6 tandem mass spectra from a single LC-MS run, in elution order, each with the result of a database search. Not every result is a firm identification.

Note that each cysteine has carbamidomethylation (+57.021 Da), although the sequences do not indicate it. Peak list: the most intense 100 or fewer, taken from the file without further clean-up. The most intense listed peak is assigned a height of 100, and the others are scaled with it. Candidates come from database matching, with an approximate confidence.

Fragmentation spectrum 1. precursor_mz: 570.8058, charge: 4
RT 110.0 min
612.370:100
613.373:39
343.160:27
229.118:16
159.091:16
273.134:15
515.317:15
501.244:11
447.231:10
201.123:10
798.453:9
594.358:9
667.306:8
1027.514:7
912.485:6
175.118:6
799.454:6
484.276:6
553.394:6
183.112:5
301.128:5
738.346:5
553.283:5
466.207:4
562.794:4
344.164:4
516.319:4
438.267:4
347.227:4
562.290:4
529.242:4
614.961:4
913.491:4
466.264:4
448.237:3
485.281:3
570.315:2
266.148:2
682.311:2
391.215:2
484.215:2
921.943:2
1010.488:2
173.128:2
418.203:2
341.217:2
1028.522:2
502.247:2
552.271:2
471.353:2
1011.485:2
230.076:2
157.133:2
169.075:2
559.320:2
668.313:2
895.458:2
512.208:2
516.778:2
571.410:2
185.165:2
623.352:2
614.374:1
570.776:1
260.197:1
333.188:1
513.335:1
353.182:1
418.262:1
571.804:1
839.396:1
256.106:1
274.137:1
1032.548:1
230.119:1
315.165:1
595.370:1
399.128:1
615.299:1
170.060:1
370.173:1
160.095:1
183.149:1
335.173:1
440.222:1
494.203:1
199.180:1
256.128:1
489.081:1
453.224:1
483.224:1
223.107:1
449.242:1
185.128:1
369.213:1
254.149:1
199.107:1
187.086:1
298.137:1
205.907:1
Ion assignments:
y1 175.118
y4 552.271
y5 667.306
y6 738.346
y7^2 418.203
b9 1032.548
b9^2 516.778
b15-17^2 798.453
a2 199.180
y5 13C 668.313
Sequences that fit:
#1 IIQHGKPEEIVLSPADDYVR picked at isotope +1 (prob. 0.85)
#2 other (prob. 0.15)
Modifications: none
Explained intensity: 8%
Bond coverage: 6 of 19
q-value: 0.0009

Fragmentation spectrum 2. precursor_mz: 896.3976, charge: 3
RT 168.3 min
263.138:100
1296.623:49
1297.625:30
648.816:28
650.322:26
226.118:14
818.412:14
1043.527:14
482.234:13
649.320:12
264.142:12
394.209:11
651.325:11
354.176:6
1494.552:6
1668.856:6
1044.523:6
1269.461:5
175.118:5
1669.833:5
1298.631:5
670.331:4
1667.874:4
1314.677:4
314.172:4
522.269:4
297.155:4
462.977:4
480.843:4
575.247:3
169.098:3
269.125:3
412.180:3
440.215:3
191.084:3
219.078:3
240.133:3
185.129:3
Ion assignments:
y2 263.138
b2 169.098
b4 394.209
b5 522.269
b6 650.322
b8 818.412
b10 1043.527
int PQ 226.118
int APQ 297.155
int PQQ 354.176
int PAQD 412.180
int PQQQ 482.234
int PAQDY 575.247
y2 13C 264.142
b6 13C 651.325
b10 13C 1044.523
Sequences that fit:
#1 PAPQQQPAPQPAQDYDSFDDDIPF (prob. 0.90)
Modifications: none
Explained intensity: 56%
Bond coverage: 7 of 23
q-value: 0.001

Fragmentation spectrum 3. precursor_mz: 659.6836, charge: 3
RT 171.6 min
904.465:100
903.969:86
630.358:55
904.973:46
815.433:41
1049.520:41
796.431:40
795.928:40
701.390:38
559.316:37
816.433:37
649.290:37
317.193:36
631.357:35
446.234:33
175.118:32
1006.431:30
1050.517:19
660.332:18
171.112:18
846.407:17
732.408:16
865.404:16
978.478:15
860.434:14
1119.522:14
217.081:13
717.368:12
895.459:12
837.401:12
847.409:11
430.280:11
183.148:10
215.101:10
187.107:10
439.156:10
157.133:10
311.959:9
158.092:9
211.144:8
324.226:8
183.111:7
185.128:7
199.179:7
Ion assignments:
y1 175.118
y3 317.193
y4 446.234
y5 559.316
y6 630.358
y7 701.390
y8 815.433
y17^2 903.969
b2 171.112
b8 865.404
b9 978.478
b10 1049.520
y1-17 158.092
y17-17^2 895.459
a8 837.401
int LA-28 157.133
int LA 185.128
y6 13C 631.357
y8 13C 816.433
y17^2 13C 904.465
y17^2 13C2 904.973
b10 13C 1050.517
Sequences that fit:
#1 GISEQTNLLALNAAIEAAR, carrying a sodium ion in place of a proton (+21.982 Da) at an undetermined site (prob. 0.90)

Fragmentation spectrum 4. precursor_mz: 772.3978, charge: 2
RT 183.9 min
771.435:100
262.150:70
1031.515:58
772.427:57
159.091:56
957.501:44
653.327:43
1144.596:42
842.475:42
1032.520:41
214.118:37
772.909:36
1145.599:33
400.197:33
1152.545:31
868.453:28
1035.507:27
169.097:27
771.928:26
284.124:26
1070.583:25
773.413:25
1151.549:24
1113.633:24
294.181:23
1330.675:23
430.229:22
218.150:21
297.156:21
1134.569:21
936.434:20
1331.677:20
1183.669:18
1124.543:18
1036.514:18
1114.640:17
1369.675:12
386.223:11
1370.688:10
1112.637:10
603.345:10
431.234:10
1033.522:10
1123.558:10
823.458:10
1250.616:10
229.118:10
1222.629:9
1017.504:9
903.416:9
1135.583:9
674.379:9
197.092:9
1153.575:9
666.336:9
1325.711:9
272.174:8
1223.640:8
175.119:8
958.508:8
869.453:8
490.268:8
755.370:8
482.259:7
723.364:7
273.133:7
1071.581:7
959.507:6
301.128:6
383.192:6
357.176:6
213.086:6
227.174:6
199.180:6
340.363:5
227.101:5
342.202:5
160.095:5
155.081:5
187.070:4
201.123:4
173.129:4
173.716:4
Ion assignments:
y2 294.181
y6 755.370
y7 868.453
y8 1031.515
y9 1144.596
y10 1330.675
b2 214.118
b3 400.197
b9 1151.549
b10 1250.616
b2-17 197.092
a9 1123.558
a10 1222.629
immonium W 159.091
immonium W 13C 160.095
y7 13C 869.453
y8 13C 1032.520
y8 13C2 1033.522
y9 13C 1145.599
b9 13C 1152.545
a10 13C 1223.640
y10 13C 1331.677
Sequences that fit:
#1 VNWLYINPEVFK + a sodium ion in place of a proton (+21.982 Da) (site open) (prob. 0.90)

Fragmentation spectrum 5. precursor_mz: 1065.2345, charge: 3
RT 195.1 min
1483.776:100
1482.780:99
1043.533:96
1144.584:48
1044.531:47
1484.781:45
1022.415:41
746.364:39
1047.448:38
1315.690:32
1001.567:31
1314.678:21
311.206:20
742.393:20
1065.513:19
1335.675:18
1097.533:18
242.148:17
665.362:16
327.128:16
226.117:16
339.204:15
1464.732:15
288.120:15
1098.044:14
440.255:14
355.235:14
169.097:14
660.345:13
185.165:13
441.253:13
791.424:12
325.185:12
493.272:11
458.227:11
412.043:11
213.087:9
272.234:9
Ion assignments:
y9 1043.533
y10 1144.584
y12 1314.678
y14 1482.780
b2 242.148
b3 355.235
b6-17 665.362
int PAG 226.117
int TAD 288.120
int LPAG 339.204
int DQLT 458.227
y9 13C 1044.531
y12 13C 1315.690
y14 13C 1483.776
y14 13C2 1484.781
Sequences that fit:
#1 QLIQQALDQLTADGTLPAGLTPDIQVENTK picked at isotope +2 (prob. 0.60)
#2 other (prob. 0.40)

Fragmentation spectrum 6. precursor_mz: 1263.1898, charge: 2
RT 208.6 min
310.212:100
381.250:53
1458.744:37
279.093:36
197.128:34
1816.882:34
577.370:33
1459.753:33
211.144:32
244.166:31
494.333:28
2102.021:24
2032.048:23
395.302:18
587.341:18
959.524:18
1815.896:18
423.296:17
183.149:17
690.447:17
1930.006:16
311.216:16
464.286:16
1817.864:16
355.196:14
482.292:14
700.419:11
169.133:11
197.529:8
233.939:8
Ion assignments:
y2 244.166
y5 587.341
y6 700.419
y8 959.524
y13 1458.744
y16 1815.896
b2 211.144
b3 310.212
b4 423.296
b5 494.333
y3-18 355.196
b6-18 577.370
b7-18 690.447
a2 183.149
a4 395.302
int PV-28 169.133
int PV 197.128
int PVIA 381.250
b3 13C 311.216
y13 13C 1459.753
Sequences that fit:
#1 LPVIATLDELDEAALMQILTEPK picked at isotope +2 (prob. 0.90)
Modifications: none
Explained intensity: 74%
Bond coverage: 10 of 22

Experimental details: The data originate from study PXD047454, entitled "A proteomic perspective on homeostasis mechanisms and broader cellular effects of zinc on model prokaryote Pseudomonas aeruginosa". This sample is of Pseudomonas aeruginosa PAO1 origin. Experimental condition: material: cells; medium: M9 minimal medium; time: 16 h (mid-log phase). Protease for the digest: trypsin. Data acquired on Q Exactive.